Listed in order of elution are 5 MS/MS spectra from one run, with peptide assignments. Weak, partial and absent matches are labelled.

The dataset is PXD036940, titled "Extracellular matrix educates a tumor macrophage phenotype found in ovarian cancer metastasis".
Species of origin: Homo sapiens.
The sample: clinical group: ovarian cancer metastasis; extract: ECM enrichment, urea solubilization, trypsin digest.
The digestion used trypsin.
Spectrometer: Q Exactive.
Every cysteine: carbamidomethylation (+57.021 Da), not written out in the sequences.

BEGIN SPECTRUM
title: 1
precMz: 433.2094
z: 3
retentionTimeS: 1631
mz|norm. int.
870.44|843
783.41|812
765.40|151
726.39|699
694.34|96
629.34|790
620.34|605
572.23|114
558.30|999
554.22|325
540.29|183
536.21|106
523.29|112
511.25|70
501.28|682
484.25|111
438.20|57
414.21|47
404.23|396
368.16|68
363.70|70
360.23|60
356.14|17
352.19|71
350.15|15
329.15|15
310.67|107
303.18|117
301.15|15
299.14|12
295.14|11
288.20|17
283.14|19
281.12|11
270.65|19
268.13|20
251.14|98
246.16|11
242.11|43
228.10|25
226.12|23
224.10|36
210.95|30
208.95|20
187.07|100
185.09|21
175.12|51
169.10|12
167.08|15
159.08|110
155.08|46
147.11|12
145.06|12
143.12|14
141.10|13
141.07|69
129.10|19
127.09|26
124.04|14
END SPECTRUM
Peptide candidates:
  GESGPSGPAGPTGAR (firm)
PTMs: none
Molecular formula: C52H84N18O21
Share of listed intensity explained: 80%
Cleavages seen: 12 of 14
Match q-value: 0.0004
Source protein: Collagen alpha-1(I) chain (COL1A1, P02452)
Fragment matches: 127.09 (internal GP-28) | 141.10 (internal PA-28) | 145.06 (internal SG) | 155.08 (internal GP) | 159.08 (a2) | 167.08 (internal PS-18) | 169.10 (internal PA) | 175.12 (y1) | 185.09 (internal PS) | 187.07 (b2) | 224.10 (internal SGP-18) | 226.12 (internal GPA) | 242.11 (internal SGP) | 246.16 (y2) | 251.14 (y5(2+)) | 270.65 (y6-18(2+)) | 283.14 (internal GPAG) | 299.14 (internal GPSG) | 303.18 (y3) | 363.70 (y8(2+)) | 404.23 (y4) | 484.25 (y11(2+)) | 501.28 (y5) | 540.29 (y6-18) | 554.22 (b7-18) | 558.30 (y6) | 572.23 (b7) | 629.34 (y7) | 726.39 (y8) | 765.40 (y9-18) | 783.41 (y9) | 870.44 (y10)

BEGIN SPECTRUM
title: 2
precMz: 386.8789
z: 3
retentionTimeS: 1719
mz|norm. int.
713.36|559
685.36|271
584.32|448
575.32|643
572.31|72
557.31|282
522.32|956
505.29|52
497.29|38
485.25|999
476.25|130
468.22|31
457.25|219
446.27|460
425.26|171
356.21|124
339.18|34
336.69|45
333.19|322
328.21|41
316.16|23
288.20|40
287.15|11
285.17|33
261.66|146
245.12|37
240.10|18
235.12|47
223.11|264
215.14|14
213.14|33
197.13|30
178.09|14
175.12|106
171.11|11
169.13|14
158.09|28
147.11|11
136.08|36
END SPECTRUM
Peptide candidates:
  RQAEVELASR (firm)
PTMs: none
Molecular formula: C47H83N17O17
Share of listed intensity explained: 68%
Cleavages seen: 7 of 9
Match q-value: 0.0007
Source protein: Plectin (PLEC, Q15149)
Fragment matches: 158.09 (y1-17) | 175.12 (y1) | 245.12 (y2-17) | 285.17 (b2) | 316.16 (y3-17) | 328.21 (a3) | 333.19 (y3) | 339.18 (b3-17) | 356.21 (b3) | 446.27 (y4) | 457.25 (a4) | 468.22 (b4-17) | 485.25 (b4) | 557.31 (y5-18) | 575.32 (y5) | 584.32 (b5) | 685.36 (a6) | 713.36 (b6)

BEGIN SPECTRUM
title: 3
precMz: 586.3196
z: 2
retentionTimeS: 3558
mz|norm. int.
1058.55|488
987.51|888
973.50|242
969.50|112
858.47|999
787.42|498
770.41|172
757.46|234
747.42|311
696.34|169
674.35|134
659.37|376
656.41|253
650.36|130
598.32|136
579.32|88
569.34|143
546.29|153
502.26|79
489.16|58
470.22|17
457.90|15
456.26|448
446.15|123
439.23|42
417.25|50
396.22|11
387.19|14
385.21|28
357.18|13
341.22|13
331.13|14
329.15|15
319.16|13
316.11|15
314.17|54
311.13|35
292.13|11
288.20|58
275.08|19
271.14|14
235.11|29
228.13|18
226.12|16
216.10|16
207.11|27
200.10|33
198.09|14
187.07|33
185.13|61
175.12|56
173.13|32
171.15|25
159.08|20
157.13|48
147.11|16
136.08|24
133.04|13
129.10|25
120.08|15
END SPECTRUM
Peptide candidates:
  LAEAQIEELR (firm)
PTMs: none
Molecular formula: C50H86N14O18
Share of listed intensity explained: 50%
Cleavages seen: 9 of 9
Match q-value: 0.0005
Source protein: Diablo IAP-binding mitochondrial protein (DIABLO, Q9NR28)
Fragment matches: 157.13 (a2) | 175.12 (y1) | 185.13 (b2) | 200.10 (internal AQ) | 288.20 (y2) | 314.17 (b3) | 385.21 (b4) | 417.25 (y3) | 546.29 (y4) | 659.37 (y5) | 770.41 (y6-17) | 858.47 (y7) | 969.50 (y8-18) | 987.51 (y8) | 1058.55 (y9)

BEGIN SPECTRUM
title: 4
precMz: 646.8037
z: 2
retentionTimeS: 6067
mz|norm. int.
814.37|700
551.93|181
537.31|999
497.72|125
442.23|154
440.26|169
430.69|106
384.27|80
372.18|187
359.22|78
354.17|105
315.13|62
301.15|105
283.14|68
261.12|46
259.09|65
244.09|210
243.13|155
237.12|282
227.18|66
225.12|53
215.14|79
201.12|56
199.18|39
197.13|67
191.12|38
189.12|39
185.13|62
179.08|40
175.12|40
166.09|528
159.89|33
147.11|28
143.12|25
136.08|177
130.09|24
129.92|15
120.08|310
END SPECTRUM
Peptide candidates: unassigned

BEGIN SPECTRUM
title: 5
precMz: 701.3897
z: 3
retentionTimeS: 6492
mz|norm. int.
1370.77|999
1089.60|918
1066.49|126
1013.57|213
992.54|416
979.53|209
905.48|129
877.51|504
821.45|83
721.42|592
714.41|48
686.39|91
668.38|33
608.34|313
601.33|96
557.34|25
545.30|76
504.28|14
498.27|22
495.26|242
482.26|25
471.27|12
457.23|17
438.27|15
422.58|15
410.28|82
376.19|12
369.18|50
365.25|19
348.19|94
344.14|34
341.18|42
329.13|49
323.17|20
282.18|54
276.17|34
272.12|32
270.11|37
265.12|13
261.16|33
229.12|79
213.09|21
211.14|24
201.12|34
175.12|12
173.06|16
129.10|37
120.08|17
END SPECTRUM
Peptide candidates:
  LDVEFKPLAPDGVLLFSGGK (firm)
PTMs: none
Molecular formula: C99H156N22O28
Share of listed intensity explained: 82%
Cleavages seen: 11 of 19
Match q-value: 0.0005
Source protein: Basement membrane-specific heparan sulfate proteoglycan core protein (HSPG2, P98160)
Fragment matches: 120.08 (immonium F) | 129.10 (y1-18) | 173.06 (internal DG) | 201.12 (a2) | 211.14 (internal PL) | 213.09 (internal PD) | 229.12 (b2) | 261.16 (y3) | 270.11 (internal PDG) | 272.12 (internal DGV) | 276.17 (internal FK) | 282.18 (internal PLA) | 344.14 (internal DVE) | 348.19 (y4) | 369.18 (internal PDGV) | 376.19 (internal VEF) | 410.28 (internal KPLA) | 457.23 (b4) | 482.26 (internal PDGVL) | 495.26 (y5) | 545.30 (y11(2+)) | 608.34 (y6) | 721.42 (y7) | 877.51 (y9) | 992.54 (y10) | 1013.57 (b9) | 1089.60 (y11) | 1370.77 (y14)